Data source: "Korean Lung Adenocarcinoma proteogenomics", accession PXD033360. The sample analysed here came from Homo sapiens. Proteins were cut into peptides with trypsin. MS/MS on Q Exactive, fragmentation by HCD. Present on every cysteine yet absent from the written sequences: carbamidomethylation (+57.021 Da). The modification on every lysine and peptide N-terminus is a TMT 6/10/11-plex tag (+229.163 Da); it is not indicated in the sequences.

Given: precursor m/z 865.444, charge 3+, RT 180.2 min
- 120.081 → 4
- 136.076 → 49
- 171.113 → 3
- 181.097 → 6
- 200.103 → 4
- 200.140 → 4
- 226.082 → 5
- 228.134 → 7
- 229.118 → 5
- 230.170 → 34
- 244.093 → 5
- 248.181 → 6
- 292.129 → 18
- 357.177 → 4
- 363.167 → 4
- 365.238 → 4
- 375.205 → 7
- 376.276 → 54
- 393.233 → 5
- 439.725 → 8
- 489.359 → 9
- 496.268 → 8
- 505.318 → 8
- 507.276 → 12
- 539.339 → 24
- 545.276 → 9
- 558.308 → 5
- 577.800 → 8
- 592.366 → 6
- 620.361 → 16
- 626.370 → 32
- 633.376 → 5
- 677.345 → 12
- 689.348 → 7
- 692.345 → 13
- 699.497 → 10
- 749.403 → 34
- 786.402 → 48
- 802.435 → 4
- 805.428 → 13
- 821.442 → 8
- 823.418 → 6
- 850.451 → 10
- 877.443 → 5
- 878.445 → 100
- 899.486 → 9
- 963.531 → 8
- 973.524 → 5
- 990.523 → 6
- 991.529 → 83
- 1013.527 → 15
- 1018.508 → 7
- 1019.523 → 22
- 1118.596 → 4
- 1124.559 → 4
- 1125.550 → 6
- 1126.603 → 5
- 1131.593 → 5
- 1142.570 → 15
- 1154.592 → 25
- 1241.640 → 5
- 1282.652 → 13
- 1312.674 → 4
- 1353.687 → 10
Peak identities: {"376.276": "y1 +K", "539.339": "y2 +Y", "626.370": "y3 +S", "786.402": "y4 +C", "899.486": "y5 +L", "1013.527": "y6 +N", "1142.570": "y7 +E", "1241.640": "y8 +V", "1312.674": "y9 +A", "393.233": "b1 +Y", "507.276": "b2 +N", "620.361": "b3 +L", "749.403": "b4 +E", "878.445": "b5 +E", "991.529": "b6 +L", "1154.592": "b7 +Y", "1282.652": "b8 +Q", "1353.687": "b9 +A", "1124.559": "y7-H2O", "1125.550": "y7-NH3", "973.524": "b6-H2O", "365.238": "a1", "592.366": "a3", "850.451": "a5", "963.531": "a6", "1126.603": "a7", "171.113": "AV internal", "200.103": "QA internal", "200.140": "NL-CO internal", "226.082": "EN-H2O internal", "228.134": "NL internal", "229.118": "VE internal", "244.093": "EN internal", "292.129": "YQ internal", "357.177": "NLE internal", "363.167": "YQA internal", "136.076": "immonium Y", "230.170": "whole tag"}
First choice: YNLEELYQAVENLCSYK 99%
Mods: only the fixed ones | Theoretical neutral mass: 2593.3140 Da | Intensity explained: 77% | Bonds covered: 16 of 16 | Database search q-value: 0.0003 | Species: Homo sapiens | Neutral mass: 2593.310 Da | Order not shown by the fragments: none